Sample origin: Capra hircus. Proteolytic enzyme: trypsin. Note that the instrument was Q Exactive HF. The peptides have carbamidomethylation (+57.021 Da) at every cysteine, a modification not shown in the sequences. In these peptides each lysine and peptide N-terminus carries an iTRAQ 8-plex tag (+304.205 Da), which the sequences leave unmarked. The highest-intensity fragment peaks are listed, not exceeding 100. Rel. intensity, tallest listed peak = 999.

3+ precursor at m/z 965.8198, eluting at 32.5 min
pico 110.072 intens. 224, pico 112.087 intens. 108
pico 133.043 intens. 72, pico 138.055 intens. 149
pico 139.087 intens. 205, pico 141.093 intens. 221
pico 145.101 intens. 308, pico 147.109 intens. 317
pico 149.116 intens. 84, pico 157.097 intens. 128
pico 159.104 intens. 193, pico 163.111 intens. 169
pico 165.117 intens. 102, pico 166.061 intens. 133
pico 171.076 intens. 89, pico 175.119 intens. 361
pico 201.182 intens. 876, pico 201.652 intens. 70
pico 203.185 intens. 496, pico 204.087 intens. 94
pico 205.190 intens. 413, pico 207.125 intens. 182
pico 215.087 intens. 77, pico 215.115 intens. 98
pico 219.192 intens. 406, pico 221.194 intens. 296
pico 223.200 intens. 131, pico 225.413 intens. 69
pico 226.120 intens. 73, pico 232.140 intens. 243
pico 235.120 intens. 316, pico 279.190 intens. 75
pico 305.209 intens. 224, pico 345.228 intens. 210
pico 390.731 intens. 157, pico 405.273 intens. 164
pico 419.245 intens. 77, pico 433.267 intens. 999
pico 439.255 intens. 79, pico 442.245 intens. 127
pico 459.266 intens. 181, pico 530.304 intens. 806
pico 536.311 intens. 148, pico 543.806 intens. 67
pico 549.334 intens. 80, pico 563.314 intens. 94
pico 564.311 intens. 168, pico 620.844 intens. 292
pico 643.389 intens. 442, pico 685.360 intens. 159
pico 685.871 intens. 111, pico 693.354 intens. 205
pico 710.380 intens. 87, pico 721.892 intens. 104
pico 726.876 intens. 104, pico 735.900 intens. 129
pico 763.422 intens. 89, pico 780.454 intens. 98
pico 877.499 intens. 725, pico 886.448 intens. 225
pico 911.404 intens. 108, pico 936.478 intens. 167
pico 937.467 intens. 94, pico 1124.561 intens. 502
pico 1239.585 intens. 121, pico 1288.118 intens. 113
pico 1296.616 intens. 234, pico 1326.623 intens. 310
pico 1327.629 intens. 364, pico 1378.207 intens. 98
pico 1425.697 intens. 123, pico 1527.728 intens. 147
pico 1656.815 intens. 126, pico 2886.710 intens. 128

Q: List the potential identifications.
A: QMEKDETVSDCSPHIANIGR (very strong, 99%)

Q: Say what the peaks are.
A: 110.072 = imm(H) | 112.087 = imm(R-NH3) | 133.043 = imm(C(cam)) | 175.119 = y1 | 207.125 = int. PH-CO | 215.115 = y2-NH3 | 232.140 = y2 | 235.120 = int. PH | 345.228 = y3 | 390.731 = y7++ | 405.273 = a1 | 433.267 = b1 | 439.255 = y8++ | 442.245 = y4-NH3 | 459.266 = y4 | 530.304 = y5 | 536.311 = a2 | 564.311 = b2 | 620.844 = b5++ | 643.389 = y6 | 685.360 = b6++ | 693.354 = b3 | 726.876 = b7-H2O++ | 735.900 = b7++ | 763.422 = y7-NH3 | 780.454 = y7 | 877.499 = y8 | 886.448 = b10++ | 1124.561 = y10 | 1239.585 = y11 | 1326.623 = y12 | 1327.629 = y12 isotope | 1425.697 = y13